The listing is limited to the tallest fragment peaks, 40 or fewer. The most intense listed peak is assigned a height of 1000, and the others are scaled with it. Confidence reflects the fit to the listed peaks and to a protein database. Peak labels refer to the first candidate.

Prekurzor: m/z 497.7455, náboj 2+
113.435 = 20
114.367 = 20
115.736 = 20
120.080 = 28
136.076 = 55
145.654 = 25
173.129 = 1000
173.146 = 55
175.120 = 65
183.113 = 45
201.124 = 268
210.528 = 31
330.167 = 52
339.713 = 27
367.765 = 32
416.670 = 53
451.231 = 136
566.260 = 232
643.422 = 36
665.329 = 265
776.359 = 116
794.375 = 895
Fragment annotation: 120.080 = Imm-F; 173.129 = a2; 175.120 = y1; 183.113 = b2-H2O; 201.124 = b2; 330.167 = b3; 451.231 = y3; 566.260 = y4; 665.329 = y5; 776.359 = y6-H2O; 794.375 = y6
Suggested sequence: SIEVDFER - near certain, 99%
Molecular formula: C43H67N11O16
Precursor mass error: -0.3 ppm
Bond coverage: 5 of 7
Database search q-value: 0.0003
Protein match: Dihydrolipoamide acetyltransferase component of pyruvate dehydrogenase complex (sucB, A0A0D8FY22)
Protein positions: 167-174
Taxon: Ferrimicrobium acidiphilum
Order taken from the database: S1-I2, F6-E7

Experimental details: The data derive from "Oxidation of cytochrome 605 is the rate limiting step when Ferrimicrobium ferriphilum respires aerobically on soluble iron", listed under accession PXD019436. Origin (species): Ferrimicrobium acidiphilum DSM 19497. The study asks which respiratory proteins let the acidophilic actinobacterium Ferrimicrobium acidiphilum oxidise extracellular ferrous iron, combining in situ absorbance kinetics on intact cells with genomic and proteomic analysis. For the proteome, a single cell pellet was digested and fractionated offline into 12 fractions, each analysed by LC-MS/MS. The sample: strain: DSM 19497; material: cells. Peptides were produced with trypsin as the protease. For these measurements the instrument was Orbitrap Fusion and fragmentation was done by HCD.